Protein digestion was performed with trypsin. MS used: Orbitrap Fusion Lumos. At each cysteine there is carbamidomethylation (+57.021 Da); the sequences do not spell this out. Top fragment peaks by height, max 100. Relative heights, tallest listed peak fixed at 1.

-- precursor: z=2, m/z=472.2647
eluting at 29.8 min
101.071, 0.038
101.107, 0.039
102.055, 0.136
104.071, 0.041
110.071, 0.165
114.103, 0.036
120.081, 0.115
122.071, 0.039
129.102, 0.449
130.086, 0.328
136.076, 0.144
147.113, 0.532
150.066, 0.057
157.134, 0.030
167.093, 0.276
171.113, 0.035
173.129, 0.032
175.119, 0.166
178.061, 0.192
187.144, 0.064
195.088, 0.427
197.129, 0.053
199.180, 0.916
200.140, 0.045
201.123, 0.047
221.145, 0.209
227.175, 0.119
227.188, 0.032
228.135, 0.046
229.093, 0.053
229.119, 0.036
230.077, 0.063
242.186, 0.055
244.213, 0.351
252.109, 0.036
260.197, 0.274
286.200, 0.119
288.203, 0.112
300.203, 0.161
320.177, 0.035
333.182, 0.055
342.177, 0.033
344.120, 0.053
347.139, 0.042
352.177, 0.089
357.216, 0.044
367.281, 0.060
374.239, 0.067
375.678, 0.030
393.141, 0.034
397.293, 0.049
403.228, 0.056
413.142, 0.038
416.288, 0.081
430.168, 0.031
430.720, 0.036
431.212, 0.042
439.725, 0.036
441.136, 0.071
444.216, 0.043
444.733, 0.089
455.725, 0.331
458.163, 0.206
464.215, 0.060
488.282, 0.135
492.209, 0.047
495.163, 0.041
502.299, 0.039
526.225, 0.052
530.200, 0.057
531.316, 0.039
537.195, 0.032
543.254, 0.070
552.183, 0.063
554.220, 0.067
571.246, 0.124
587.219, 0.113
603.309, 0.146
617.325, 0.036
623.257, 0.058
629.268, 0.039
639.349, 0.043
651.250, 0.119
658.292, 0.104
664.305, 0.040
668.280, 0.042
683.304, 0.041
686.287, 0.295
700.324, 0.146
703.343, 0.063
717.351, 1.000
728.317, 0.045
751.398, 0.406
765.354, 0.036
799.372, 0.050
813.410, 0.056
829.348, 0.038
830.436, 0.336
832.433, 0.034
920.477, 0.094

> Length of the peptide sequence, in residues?
It contains 8 residues.

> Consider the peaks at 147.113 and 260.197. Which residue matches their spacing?
It works out to 113.084, which fits leucine or isoleucine (L/I) (residue mass 113.084).

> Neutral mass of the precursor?
First m/z − 1.00728, then × 2: 942.515 Da.

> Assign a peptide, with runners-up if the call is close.
1. IINDNNIK - 0.99

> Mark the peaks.
| m/z | ion |
|---|---|
| 101.107 | Imm-K |
| 129.102 | y1-H2O |
| 130.086 | y1-NH3 |
| 147.113 | y1 |
| 199.180 | a2 |
| 227.175 | b2 |
| 242.186 | y2-H2O |
| 260.197 | y2 |
| 342.177 | NNI internal |
| 344.120 | NDN internal |
| 357.216 | y3-NH3 |
| 374.239 | y3 |
| 458.163 | NDNN internal |
| 488.282 | y4 |
| 603.309 | y5 |
| 700.324 | y6-NH3 |
| 717.351 | y6 |
| 813.410 | y7-NH3 |
| 830.436 | y7 |

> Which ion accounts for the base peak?
The peak at m/z 717.351 is the ion y6, which here means the last 6 residues (NDNNIK), charge 1+.

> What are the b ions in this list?
b2.